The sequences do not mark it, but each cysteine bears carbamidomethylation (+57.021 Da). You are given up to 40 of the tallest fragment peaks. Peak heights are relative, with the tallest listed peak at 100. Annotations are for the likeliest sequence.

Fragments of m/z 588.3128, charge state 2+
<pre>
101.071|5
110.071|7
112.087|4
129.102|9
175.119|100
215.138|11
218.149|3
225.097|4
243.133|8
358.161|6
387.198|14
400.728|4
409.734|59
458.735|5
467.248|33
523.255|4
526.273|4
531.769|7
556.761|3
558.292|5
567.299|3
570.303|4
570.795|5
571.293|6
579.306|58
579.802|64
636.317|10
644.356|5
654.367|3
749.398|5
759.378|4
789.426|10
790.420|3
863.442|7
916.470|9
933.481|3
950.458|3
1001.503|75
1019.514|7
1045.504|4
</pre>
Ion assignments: 175.119 (y1 +R) | 387.198 (y3 +PD) | 409.734 (y6²⁺ +FKR) | 933.481 (y7 +D) | 467.248 (y7²⁺) | 531.769 (y8²⁺ +E) | 243.133 (b2 +IE) | 358.161 (b3 +D) | 789.426 (b6 +FKR) | 1001.503 (b8 +PD) | 526.273 (y4-NH3) | 654.367 (y5-NH3) | 400.728 (y6-H2O²⁺) | 916.470 (y7-NH3) | 458.735 (y7-NH3²⁺) | 1045.504 (y8-NH3) | 523.255 (y8-NH3²⁺) | 215.138 (a2) | 579.306 (precursor-H2O²⁺) | 579.802 (precursor-NH3²⁺) | 112.087 (Imm-R-NH3)
Leading candidate: IEDFKRPDR
Reliability: 99%
Modifications: none
Explained intensity: 83%
Backbone bonds with an ion: 5 of 8
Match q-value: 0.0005
Observed mass: 1174.611 Da
Order not fixed by the main ion series: F4-R6, P7-D8

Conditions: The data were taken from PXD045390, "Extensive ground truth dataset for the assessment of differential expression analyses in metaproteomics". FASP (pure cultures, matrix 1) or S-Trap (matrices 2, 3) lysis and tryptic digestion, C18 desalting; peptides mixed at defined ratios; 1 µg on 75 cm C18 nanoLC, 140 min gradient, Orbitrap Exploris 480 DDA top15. Protease for the digest: trypsin. Setup: Orbitrap Exploris 480, HCD.